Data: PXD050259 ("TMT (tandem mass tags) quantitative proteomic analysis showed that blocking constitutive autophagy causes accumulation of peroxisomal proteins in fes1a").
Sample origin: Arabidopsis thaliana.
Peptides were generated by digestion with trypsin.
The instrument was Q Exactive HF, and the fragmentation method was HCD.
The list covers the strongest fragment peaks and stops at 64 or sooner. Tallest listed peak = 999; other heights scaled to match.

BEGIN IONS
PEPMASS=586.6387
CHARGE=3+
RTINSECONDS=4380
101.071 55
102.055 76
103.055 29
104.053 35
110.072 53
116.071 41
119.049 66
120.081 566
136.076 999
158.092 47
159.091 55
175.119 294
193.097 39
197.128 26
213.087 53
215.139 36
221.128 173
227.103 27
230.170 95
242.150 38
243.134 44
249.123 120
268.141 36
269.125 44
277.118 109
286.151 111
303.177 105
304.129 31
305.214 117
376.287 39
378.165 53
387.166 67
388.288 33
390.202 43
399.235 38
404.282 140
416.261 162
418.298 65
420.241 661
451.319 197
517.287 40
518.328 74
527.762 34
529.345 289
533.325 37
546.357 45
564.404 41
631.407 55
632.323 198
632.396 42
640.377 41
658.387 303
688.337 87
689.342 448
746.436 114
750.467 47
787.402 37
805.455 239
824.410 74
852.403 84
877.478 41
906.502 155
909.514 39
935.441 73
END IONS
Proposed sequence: (+304.21)-DPDGYTFELIQR [high, 99%]
Molecular formula: C73[13C]7H121N17[15N]2O25; Calculated monoisotopic mass: 1756.8957 Da; Precursor mass error: -0.8 ppm; Backbone bonds with an ion: 10 of 11; Measured neutral mass: 1756.894 Da
Fragment matches: imm(Q) 101.07, imm(E) 102.06, imm(F) 120.08, imm(Y) 136.08, y1-NH3 158.09, y1 175.12, internal-PD 213.09, internal-EL-CO 215.14, internal-TF-CO 221.13, internal-IQ 242.15, internal-EL 243.13, internal-TF 249.12, internal-FE 277.12, y2-NH3 286.15, y2 303.18, whole tag 305.21, internal-TFE 378.17, internal-FEL 390.20, y3-NH3 399.24, y3 416.26, b1 420.24, y4 529.35, b3 632.32, y5-H2O 640.38, y5 658.39, b4 689.34, y6 805.46, a5 824.41, b5 852.40, y7 906.50, b6-H2O 935.44